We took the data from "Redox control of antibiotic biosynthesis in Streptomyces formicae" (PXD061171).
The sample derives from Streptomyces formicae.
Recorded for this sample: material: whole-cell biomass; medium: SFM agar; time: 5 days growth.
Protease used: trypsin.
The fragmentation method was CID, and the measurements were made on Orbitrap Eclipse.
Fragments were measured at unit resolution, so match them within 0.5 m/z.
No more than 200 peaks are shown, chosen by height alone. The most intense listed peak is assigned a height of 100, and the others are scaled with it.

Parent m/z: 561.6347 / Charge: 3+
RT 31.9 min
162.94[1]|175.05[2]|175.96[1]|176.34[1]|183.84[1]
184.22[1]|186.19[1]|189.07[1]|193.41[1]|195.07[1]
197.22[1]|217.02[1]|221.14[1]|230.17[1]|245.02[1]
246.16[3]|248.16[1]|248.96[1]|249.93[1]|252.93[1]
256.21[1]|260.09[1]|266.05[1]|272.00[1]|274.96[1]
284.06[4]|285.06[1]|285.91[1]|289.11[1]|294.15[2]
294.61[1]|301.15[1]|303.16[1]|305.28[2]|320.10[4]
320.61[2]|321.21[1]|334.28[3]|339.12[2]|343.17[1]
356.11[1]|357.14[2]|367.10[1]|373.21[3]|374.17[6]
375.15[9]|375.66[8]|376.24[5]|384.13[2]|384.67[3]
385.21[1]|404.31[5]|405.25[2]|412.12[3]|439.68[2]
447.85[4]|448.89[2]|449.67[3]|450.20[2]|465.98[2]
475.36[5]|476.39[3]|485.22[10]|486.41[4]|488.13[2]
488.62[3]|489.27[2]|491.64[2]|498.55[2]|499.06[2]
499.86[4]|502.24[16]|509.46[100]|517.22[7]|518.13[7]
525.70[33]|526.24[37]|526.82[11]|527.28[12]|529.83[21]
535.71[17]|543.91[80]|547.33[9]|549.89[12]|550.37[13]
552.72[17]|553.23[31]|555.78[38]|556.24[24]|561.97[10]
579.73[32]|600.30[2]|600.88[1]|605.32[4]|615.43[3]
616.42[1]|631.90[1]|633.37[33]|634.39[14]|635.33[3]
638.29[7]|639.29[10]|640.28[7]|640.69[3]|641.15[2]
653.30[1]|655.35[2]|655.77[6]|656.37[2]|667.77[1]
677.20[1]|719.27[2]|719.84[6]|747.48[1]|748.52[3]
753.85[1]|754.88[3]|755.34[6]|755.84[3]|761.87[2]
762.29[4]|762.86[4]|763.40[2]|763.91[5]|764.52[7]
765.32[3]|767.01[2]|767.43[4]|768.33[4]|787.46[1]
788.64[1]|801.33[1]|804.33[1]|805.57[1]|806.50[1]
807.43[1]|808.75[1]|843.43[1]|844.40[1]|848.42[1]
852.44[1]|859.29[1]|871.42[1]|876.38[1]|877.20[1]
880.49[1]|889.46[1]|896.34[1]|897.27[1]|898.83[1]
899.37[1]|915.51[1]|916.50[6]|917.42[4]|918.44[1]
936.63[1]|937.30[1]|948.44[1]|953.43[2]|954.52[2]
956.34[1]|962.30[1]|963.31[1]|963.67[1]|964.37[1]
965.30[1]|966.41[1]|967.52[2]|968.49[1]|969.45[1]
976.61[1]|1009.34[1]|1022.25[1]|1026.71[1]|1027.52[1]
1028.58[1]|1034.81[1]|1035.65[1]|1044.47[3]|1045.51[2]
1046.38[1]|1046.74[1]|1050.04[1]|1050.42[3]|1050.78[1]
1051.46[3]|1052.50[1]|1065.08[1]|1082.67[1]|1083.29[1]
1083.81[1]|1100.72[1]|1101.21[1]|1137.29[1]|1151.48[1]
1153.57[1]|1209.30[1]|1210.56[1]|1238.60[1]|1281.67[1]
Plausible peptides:
1. (tmtpro)-VAGTPGEQHQQAR, probability 0.99
Elemental formula: C64[13C]7H116N22[15N]2O23
Error: +0.1 ppm
Intensity explained: 24%
Backbone bonds with an ion: 10 of 12
Protein match: histidine kinase (KY5_1134c, A0A291Q3G5)
Protein positions: 720-732
Neutral mass: 1681.882 Da
Stretches of unproven order: G3-T4, G6-E7
Fragment matches:
175.05,y1
246.16,y2
374.17,y3
384.13,y6 2+
404.31,b1
405.25,b1 isotope
475.36,b2
485.22,y4-NH3
486.41,y4-NH3 isotope
502.24,y4
526.24,y9 2+
555.78,precursor-H2O 3+
615.43,b4-H2O
616.42,b4-H2O isotope
633.37,b4
634.39,b4 isotope
639.29,y5
655.35,b10 2+
754.88,b12 2+
767.43,y6
916.50,b7
953.43,y8
1044.47,b8
1045.51,b8 isotope
1050.42,y9